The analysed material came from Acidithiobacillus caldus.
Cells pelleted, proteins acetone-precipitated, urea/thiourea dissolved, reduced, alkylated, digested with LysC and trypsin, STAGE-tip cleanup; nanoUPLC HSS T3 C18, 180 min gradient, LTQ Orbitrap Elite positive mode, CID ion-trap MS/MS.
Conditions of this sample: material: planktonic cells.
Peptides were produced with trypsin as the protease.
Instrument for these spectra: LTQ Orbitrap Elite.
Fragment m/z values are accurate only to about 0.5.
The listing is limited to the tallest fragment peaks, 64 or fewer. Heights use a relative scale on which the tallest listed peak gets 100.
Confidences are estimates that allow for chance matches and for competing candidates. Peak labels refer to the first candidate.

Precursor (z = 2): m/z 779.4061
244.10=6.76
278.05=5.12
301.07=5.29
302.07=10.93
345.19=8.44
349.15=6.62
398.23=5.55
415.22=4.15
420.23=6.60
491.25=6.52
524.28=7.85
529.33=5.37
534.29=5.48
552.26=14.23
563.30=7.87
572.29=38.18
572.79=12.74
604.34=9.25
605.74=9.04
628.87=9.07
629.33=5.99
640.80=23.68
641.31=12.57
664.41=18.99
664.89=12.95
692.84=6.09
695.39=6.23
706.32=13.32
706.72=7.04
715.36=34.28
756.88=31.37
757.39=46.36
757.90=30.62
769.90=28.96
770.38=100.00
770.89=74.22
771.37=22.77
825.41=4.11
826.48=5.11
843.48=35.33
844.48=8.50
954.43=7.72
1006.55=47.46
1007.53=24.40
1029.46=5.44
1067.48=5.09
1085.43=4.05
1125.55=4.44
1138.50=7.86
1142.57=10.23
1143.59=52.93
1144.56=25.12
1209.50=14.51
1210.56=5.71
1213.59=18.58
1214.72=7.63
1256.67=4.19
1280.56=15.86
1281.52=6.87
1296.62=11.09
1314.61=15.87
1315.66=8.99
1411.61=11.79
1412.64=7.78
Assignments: 244.10 = y2 | 302.07 = b3 | 345.19 = y3 | 415.22 = b4 | 524.28 = a5 | 529.33 = y5 | 534.29 = b5-H2O | 552.26 = b5 | 572.29 = y9++ | 628.87 = y10++ | 664.41 = y11++ | 706.32 = b12++ | 715.36 = y6 | 770.38 = precursor-H2O++ | 843.48 = y7 | 844.48 = y7 M+1 | 1006.55 = y8 | 1007.53 = y8 M+1 | 1029.46 = b8 | 1142.57 = b9 | 1143.59 = y9 | 1144.56 = y9 M+1 | 1213.59 = b10 | 1214.72 = b10 M+1 | 1256.67 = y10 | 1296.62 = b11-H2O | 1314.61 = b11 | 1315.66 = b11 M+1 | 1411.61 = b12 | 1412.64 = b12 M+1
Call: TEAIHYQWLATPK
Probability: 99%
Could also be: none in contention
PTMs: none | Calculated mass: 1556.7987 Da | Precursor mass error: -0.7 ppm | Bonds covered: 11 of 12 | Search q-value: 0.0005 | Taxon: Acidithiobacillus caldus | Measured neutral mass: 1556.798 Da